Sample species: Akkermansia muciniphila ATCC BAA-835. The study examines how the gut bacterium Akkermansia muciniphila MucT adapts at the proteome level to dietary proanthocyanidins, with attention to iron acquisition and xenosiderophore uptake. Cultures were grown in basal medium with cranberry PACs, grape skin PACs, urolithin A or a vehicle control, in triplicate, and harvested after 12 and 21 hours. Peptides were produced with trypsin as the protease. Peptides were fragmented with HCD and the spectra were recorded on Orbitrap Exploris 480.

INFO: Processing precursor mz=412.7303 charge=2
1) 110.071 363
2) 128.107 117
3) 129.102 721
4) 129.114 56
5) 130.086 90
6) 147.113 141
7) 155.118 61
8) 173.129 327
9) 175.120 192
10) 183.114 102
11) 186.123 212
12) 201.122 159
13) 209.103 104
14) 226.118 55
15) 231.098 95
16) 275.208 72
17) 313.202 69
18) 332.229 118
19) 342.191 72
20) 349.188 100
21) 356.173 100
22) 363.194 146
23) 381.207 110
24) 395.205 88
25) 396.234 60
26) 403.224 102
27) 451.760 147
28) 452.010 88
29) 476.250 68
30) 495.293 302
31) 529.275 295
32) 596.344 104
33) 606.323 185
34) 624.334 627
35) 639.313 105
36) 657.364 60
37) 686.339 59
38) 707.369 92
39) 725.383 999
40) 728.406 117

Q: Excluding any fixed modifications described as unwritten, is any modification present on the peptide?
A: Nope.

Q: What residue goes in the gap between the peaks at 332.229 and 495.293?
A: They sit 163.064 apart, and that matches tyrosine (Y) (residue mass 163.063).

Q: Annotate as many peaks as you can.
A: y1-H2O (129.102); y1-NH3 (130.086); y1 (147.113); a2 (173.129); b2-H2O (183.114); int. GK (186.123); b2 (201.122); int. TE (231.098); y2 (275.208); y3 (332.229); int. YGK (349.188); y6^2 (363.194); y4 (495.293); y5-H2O (606.323); y5 (624.334); y6-H2O (707.369); y6 (725.383)

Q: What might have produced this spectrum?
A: VTEYGKK
ID confidence: 99%

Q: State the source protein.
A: SLA1 homology domain-containing protein (Amuc_1423, B2UKX2), residues 289 to 295.

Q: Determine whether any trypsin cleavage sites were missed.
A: Cleavage was missed after K6, for a total of 1.